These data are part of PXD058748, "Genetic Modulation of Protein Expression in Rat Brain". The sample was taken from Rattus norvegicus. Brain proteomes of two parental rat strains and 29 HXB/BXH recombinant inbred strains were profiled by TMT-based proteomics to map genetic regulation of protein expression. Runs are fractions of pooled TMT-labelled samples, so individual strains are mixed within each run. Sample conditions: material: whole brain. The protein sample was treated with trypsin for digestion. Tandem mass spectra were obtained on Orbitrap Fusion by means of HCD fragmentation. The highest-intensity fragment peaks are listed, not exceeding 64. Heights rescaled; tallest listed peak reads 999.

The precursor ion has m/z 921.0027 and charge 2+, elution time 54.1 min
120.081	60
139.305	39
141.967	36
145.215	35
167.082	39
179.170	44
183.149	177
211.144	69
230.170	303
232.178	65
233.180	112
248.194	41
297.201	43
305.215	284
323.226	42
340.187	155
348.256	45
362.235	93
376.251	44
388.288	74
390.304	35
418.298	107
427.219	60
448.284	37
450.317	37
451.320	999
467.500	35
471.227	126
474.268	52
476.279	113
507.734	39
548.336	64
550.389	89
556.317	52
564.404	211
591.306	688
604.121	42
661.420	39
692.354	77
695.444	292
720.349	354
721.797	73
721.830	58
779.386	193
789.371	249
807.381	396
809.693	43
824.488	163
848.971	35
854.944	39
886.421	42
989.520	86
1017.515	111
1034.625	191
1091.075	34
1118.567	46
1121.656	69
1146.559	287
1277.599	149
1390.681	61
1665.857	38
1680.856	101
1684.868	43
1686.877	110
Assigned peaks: 451.32 y1 +K[TMTpro], 564.40 y2 +I, 695.44 y3 +M, 824.49 y4 +E, 1034.63 y6 +PI, 1121.66 y7 +S, 362.24 b1 +[TMTpro]-G, 476.28 b2 +N, 591.31 b3 +D, 720.35 b4 +E, 807.38 b5 +S, 1017.52 b7 +PI, 1146.56 b8 +E, 1277.60 b9 +M, 1390.68 b10 +I, 789.37 b5-H2O, 886.42 b6-H2O, 448.28 a2, 692.35 a4, 779.39 a5, 989.52 a7, 1118.57 a8, 183.15 int. PI-CO, 211.14 int. PI, 340.19 int. PIE, 427.22 int. ESPI, 471.23 int. PIEM, 305.22 tag ion
Potential peptides:
1. [TMTpro]-GNDESPIEMIK[TMTpro] [99%]
Chemical formula: C67[13C]14H135N15[15N]4O26S
Error: +0.6 ppm
Matched intensity: 73%
Bond coverage: 9 of 10
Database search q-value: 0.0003
Order not shown by the fragments: P6-I7